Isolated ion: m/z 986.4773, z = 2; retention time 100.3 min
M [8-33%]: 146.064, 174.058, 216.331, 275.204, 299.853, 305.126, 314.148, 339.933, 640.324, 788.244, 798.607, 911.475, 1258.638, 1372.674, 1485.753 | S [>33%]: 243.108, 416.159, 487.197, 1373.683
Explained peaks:
275.20: y2+ +KK
640.32: y5+ +DSY
911.48: y8+ +ASI
1372.67: y12+
1485.75: y13+ +I
174.06: b1+ +(ac)-M
416.16: b3+ +NQ
487.20: b4+ +A
146.06: a1+
243.11: internal NQ
Shortlist:
* (ac)-MNQAIDFAQASIDSYKK, probability 0.90
Theoretical neutral mass: 1970.9408 Da | Precursor mass error: -0.4 ppm | Explained intensity: 68% | Bond coverage: 7 of 16 | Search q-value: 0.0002

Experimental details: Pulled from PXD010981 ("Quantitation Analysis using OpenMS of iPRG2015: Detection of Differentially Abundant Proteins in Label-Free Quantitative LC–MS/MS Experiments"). The sample material stems from Saccharomyces cerevisiae. The sample: strain: S288c (ATCC 204508); material: tryptic digest of whole cells with spiked-in protein digests; spike-in mixture: sample 1. The proteins underwent trypsin digestion. Instrument: Q Exactive (fragmentation by HCD).